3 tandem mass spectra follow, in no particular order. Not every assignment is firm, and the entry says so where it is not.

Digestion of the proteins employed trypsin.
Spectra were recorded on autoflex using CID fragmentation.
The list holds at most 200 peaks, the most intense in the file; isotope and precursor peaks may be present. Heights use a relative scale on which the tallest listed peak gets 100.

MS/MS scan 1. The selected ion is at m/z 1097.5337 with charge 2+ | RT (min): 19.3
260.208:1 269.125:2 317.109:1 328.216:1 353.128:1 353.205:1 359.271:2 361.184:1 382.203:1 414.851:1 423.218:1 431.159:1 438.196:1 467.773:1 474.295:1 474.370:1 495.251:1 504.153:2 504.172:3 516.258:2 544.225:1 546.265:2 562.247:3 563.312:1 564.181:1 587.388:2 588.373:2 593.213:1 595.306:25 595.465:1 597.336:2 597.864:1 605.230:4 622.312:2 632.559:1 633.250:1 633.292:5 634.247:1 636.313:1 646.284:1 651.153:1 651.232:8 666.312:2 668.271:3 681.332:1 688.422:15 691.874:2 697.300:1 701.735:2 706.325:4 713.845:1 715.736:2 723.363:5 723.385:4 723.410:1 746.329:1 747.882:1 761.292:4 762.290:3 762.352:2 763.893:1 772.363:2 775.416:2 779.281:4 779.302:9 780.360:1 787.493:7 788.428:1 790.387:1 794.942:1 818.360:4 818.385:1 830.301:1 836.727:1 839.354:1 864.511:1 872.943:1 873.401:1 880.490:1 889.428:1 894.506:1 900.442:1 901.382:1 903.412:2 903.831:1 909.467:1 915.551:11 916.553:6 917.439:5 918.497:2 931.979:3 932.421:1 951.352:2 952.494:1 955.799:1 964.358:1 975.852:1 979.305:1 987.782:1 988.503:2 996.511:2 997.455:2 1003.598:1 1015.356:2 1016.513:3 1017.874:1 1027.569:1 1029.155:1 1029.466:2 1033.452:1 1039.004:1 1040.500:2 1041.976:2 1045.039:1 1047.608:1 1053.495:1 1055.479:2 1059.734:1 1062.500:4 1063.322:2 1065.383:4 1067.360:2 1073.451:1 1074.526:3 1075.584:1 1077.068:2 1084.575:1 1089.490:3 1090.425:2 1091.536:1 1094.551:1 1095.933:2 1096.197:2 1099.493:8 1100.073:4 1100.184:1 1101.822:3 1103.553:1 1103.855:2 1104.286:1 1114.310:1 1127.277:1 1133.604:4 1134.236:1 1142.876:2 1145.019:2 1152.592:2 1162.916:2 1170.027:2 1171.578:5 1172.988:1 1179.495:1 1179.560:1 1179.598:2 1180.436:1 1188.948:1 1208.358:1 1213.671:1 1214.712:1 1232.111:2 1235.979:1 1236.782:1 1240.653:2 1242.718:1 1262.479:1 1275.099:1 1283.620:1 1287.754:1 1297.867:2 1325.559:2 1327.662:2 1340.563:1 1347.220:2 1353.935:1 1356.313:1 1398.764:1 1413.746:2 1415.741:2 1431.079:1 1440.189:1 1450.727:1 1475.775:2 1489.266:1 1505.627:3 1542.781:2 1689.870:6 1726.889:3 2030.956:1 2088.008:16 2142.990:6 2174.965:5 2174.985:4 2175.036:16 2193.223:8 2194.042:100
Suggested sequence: DSWDFQN(deam)GNNVQVTLDVLK at M+1 75%; DSWDFQNGN(deam)NVQVTLDVLK at M+1 5%
Ion assignments, assuming the first: 359.27: y3; 474.30: y4; 688.42: y6; 787.49: y7; 915.55: y8; 1242.72: y11; 1542.78: y14; 1689.87: y15; 504.17: b4; 651.23: b5; 779.30: b6; 951.35: b8; 1065.38: b9; 1505.63: b13; 761.29: b6-H2O; 762.29: b6-H2O 13C; 916.55: y8 13C

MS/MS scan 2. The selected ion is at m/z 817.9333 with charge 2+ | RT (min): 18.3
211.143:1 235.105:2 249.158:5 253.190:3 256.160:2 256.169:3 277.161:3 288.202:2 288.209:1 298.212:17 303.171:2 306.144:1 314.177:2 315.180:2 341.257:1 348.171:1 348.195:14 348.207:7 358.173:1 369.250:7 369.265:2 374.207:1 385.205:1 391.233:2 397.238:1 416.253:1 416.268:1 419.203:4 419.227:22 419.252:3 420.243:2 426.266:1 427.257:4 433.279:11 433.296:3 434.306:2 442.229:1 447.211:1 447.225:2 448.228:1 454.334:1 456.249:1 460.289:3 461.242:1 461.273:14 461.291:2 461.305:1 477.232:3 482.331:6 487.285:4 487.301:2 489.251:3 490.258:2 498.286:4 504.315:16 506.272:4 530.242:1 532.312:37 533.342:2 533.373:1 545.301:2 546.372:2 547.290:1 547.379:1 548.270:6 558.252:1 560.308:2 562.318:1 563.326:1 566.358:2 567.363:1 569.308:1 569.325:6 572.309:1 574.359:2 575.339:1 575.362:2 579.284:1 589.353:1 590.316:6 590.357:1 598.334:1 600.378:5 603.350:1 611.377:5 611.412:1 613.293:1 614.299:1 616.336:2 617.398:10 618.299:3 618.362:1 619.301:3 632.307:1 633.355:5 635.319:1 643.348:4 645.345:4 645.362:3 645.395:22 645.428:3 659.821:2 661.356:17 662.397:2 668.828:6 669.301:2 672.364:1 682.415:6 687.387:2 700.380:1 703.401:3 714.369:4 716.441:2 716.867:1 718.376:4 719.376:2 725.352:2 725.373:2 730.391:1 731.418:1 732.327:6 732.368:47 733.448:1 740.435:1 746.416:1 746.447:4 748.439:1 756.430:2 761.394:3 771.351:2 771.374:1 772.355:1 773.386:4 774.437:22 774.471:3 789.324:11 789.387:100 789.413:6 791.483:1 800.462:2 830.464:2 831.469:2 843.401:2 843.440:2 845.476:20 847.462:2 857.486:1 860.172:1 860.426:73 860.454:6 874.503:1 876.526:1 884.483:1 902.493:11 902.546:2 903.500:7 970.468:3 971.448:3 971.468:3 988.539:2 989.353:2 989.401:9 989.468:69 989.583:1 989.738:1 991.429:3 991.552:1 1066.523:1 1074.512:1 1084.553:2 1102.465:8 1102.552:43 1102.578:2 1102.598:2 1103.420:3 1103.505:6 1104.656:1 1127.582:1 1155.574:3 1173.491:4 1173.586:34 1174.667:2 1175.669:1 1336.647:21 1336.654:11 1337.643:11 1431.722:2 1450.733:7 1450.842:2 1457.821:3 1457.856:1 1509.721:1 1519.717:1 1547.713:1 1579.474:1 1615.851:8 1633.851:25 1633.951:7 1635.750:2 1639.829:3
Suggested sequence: AFEVERQELLASNK at M+1 35%; AFEVREQELLASNK at M+1 25%
Ion assignments, assuming the first: 419.23: y4; 532.31: y5; 645.40: y6; 774.44: y7; 902.49: y8; 447.23: b4; 732.37: b6; 860.43: b7; 989.47: b8; 1102.55: b9; 756.43: y7-H2O; 884.48: y8-H2O; 558.25: b5-H2O; 843.40: b7-NH3; 1084.55: b9-H2O; 1633.85: p; 298.21: int. LLA; 427.26: int. ELLA; 448.23: b4 13C; 903.50: y8 13C

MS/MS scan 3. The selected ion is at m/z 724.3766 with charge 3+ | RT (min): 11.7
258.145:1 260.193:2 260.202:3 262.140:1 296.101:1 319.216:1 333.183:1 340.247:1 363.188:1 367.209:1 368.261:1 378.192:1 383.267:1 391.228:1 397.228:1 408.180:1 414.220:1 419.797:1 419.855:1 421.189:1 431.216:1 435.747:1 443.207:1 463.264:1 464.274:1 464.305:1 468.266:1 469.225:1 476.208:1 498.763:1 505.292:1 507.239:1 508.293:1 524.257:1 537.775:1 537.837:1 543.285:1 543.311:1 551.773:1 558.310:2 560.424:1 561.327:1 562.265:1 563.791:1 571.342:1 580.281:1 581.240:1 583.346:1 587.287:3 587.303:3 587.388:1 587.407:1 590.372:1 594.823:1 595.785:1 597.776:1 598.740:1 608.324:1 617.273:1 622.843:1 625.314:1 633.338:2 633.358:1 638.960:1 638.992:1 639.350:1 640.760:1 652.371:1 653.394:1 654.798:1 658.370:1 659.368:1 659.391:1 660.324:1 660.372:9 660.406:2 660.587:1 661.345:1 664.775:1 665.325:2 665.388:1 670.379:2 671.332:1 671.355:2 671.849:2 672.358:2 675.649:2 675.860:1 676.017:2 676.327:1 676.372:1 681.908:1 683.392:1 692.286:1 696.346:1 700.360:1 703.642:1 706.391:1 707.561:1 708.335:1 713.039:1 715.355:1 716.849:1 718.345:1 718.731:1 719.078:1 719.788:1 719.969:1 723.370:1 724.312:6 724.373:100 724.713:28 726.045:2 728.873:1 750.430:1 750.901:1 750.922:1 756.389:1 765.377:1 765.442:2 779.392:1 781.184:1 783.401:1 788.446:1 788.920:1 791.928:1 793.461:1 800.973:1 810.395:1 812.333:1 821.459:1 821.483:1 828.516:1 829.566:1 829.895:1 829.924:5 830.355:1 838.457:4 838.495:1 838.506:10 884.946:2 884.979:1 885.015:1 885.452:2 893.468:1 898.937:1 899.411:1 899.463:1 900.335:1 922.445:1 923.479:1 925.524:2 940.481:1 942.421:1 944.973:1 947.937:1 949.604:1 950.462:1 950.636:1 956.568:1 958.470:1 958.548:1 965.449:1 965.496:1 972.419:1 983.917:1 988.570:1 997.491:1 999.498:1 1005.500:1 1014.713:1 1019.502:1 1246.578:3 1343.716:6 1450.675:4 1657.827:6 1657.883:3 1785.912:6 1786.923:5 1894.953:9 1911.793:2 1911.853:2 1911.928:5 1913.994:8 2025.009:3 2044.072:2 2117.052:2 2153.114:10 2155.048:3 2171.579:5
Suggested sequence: no peptide assigned